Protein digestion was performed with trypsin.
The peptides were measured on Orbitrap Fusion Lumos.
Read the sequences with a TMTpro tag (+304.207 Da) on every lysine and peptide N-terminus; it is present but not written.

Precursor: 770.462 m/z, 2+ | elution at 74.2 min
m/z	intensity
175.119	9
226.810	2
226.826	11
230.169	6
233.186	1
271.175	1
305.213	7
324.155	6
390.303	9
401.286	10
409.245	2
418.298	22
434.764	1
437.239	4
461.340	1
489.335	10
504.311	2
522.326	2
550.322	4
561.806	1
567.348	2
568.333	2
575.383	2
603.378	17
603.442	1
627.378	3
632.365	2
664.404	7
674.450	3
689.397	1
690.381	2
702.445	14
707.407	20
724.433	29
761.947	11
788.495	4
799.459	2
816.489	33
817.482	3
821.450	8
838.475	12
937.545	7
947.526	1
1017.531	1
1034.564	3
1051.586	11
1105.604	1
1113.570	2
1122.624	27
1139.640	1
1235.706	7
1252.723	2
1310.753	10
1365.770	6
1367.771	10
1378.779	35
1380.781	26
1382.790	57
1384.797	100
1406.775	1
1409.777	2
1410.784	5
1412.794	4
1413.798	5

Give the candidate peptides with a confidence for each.
1) LANVNPPELLR, probability 99%

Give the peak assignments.
175.119 (y1); 271.175 (y2-NH3); 305.213 (tag ion); 324.155 (internal PPE); 390.303 (a1); 401.286 (y3); 418.298 (b1); 437.239 (internal PPEL); 461.340 (a2); 489.335 (b2); 550.322 (internal PPELL); 575.383 (a3); 603.378 (b3); 627.378 (y5); 674.450 (a4); 702.445 (b4); 707.407 (y6-NH3); 724.433 (y6); 761.947 (precursor-NH3(2+)); 788.495 (a5); 799.459 (b5-NH3); 816.489 (b5); 821.450 (y7-NH3); 838.475 (y7); 937.545 (y8); 1034.564 (y9-NH3); 1051.586 (y9); 1105.604 (y10-NH3); 1122.624 (y10); 1139.640 (b8); 1252.723 (b9)

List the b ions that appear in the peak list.
b1, b2, b3, b4, b5, b8 and b9.

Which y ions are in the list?
y1, y3, y5, y6, y7, y8, y9 and y10.

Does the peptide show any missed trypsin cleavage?
No.